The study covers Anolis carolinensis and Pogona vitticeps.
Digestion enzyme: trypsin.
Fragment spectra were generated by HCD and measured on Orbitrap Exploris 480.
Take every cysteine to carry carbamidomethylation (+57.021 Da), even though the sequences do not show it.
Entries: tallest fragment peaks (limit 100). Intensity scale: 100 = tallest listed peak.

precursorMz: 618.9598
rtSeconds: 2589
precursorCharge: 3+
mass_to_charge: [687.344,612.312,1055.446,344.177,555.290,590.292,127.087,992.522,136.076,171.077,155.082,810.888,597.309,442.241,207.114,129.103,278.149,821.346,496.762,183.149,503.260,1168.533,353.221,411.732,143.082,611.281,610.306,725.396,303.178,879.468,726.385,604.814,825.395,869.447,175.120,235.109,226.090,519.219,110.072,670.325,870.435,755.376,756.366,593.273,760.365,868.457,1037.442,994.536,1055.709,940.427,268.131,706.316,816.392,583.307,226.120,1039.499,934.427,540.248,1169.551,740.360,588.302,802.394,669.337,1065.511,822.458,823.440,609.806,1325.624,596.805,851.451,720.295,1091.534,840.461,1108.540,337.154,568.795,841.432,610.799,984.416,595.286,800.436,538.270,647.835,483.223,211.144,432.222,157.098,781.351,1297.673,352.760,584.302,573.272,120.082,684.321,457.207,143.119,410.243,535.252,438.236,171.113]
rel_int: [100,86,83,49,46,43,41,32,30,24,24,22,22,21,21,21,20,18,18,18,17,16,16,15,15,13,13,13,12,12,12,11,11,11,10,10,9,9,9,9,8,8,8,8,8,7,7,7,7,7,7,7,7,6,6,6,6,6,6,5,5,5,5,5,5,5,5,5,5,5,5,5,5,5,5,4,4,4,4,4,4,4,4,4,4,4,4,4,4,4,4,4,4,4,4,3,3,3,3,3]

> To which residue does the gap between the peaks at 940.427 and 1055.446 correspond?
Between the peaks lies a gap of 115.019, matching aspartate (D), for which the residue mass is 115.027.

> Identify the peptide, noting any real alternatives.
AYTGREFDDLPSAEQR
P(correct): 99%
Could also be: none close

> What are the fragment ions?
687.344: y6
1055.446: b9
344.177: y6(2+)
590.292: y5
136.076: immonium Y
810.888: y14(2+)
207.114: a2
503.260: y4
1168.533: b10
303.178: y2
825.395: b7
175.120: y1
235.109: b2
519.219: b9-H2O(2+)
670.325: y6-NH3
760.365: y13(2+)
1037.442: b9-H2O
940.427: b8
669.337: y6-H2O
595.286: y15(3+)
800.436: y7
432.222: y3
573.272: y5-NH3
120.082: immonium F